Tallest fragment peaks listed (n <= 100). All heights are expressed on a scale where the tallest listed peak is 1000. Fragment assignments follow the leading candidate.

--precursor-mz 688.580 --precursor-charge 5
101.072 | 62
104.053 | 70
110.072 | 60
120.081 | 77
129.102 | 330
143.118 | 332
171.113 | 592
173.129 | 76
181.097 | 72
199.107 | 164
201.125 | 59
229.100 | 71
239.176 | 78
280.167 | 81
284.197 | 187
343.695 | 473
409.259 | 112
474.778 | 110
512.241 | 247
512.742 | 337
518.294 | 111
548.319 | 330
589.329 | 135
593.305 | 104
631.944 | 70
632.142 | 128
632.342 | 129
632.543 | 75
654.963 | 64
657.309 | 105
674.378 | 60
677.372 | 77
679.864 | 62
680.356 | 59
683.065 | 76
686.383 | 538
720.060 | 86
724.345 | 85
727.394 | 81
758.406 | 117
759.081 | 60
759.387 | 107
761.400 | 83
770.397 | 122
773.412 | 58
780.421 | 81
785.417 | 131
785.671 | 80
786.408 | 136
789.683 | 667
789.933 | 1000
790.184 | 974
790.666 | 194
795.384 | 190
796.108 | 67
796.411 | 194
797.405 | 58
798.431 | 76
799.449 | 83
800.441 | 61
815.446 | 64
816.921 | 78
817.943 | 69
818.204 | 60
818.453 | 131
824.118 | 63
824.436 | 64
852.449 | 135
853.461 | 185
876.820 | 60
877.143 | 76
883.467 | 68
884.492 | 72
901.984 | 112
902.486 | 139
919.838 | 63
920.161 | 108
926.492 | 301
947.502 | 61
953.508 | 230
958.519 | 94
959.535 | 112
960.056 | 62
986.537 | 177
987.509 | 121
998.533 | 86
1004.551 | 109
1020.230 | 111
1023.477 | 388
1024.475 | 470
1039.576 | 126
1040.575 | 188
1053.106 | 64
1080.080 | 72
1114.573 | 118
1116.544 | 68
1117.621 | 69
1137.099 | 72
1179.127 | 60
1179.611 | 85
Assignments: y5 (518.294) | y6 +A (589.329) | y7 +P (686.383) | y7^2 (343.695) | y11 (1114.573) | y15^2 (773.412) | y16^2 +S (816.921) | y17^2 +A (852.449) | y18^2 +V (901.984) | y19^2 +I (958.519) | y22^3 +GGK (720.060) | y23^2 +D (1137.099) | y23^3 (758.406) | y24^3 +L (796.108) | y26^3 +EI (876.820) | y27^3 +E (919.838) | y28^3 +T (953.508) | y29^3 +V (986.537) | y30^3 +T (1020.230) | y31^5 +P (631.944) | b2 +AV (171.113) | b3 +I (284.197) | y1-H2O (129.102) | b21-H2O^2 (1039.576) | a2 (143.118) | PTVTEE internal (657.309) | y31^5 isotope (632.142) | y31^5 2nd isotope (632.342) | y31^5 3rd isotope (632.543) | y18^2 isotope (902.486)
Possible peptides:
1) AVIPTVTEEILDGGKIVASTTTKGEEIPAGEKGK (prob. 0.99)
Molecular formula: C150H256N38O53
Monoisotopic mass: 3437.8505 Da
Share of listed intensity explained: 33%
Backbone bonds with an ion: 19 of 33
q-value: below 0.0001
Neutral mass: 3437.864 Da
Order not shown by the fragments: A1-V2, E9-I10, G13-K15, T20-K23, G24-I27, G30-K34
Probably mixed in: AKVVEAEAQIPMAMAEAFR, charge 3, m/z 688.02; its peaks: y5 (593.305) | y6 (724.345) | y7 (795.384) | b8 (798.431) | b9 (926.492) | y9 (1023.477)

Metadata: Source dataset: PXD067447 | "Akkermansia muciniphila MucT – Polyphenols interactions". Origin (species): Akkermansia muciniphila ATCC BAA-835. Recorded for this sample: strain: MucT (ATCC BAA-835); material: cells; medium: basal medium; treatment: vehicle control; time: 21 h. Digestion was done with trypsin. For these measurements the instrument was Orbitrap Exploris 480 and fragmentation was done by HCD.